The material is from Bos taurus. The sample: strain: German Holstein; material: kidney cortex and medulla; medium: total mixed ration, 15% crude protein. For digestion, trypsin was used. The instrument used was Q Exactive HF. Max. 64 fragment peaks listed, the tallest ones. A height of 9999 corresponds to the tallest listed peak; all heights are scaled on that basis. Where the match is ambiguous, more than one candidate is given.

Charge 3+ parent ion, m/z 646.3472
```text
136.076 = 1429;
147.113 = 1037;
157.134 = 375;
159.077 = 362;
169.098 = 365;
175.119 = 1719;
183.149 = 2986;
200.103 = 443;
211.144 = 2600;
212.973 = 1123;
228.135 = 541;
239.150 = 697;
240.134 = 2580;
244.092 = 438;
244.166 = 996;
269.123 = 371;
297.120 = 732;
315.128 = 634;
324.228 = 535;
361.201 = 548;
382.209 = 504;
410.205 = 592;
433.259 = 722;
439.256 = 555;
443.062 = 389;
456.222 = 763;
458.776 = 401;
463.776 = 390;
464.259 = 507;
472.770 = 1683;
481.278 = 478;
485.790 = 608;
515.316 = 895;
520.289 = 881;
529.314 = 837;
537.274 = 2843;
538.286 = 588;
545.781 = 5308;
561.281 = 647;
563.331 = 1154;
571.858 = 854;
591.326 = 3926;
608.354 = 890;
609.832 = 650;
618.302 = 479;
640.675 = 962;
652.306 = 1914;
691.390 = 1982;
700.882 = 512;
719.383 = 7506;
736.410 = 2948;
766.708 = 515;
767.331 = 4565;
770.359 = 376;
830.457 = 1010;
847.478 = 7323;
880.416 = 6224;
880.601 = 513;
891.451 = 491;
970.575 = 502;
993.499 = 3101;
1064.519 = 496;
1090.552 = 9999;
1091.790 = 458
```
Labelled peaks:
- 175.119: y1
- 537.274: y4
- 652.306: y5
- 767.331: y6
- 880.416: y7
- 993.499: y8
- 1090.552: y9
- 545.781: y9++
- 609.832: y10++
- 433.259: b3
- 520.289: b4
- 591.326: b5
- 719.383: b6
- 847.478: b7
- 472.770: b8++
- 529.314: b9++
- 700.882: b12++
- 830.457: b7-NH3
- 464.259: b8-NH3++
- 563.331: a5
- 691.390: a6
- 640.675: precursor-NH3+++
- 159.077: SA internal
- 183.149: PL-CO internal
- 200.103: AQ internal
- 211.144: PL internal
- 324.228: PLL internal
- 439.256: PLLD internal
- 136.076: immonium Y
Top hit: RYLSAQKPLLDDSQFR
Probability correct: 99%
Modifications: none | Elemental formula: C86H137N25O26 | Explained intensity: 75% | Bonds covered: 11 of 15 | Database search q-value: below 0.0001 | Protein match: Carnitine O-palmitoyltransferase 2, mitochondrial (CPT2, Q2KJB7) | Taxon: Bos taurus | Observed mass: 1936.020 Da | Residues the ladder does not order: R1-L3, S13-F15